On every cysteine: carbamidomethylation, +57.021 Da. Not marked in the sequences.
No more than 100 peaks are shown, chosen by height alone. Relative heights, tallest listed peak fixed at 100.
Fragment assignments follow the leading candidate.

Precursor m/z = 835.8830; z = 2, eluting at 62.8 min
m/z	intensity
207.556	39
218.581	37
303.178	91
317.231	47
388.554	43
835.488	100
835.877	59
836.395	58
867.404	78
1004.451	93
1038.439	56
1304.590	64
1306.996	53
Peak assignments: y2 (303.178), precursor^2 (835.877), y7 (867.404), y8 (1004.451), b12-64 (1304.590)
Best match: GYM(ox)VTVHAYTNDQR
Conf.: low
Precursor neutral mass: 1669.751 Da

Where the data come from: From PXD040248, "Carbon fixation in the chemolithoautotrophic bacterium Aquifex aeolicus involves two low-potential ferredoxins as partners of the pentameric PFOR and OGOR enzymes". The origin of the sample is Aquifex aeolicus. Sample details: strain: VF5; material: cells; medium: SME mineral medium with H2/CO2 and thiosulfate; time: late exponential phase; extract: soluble fraction. Protease used: trypsin. Instrument used: Q Exactive. Fragmentation used: HCD.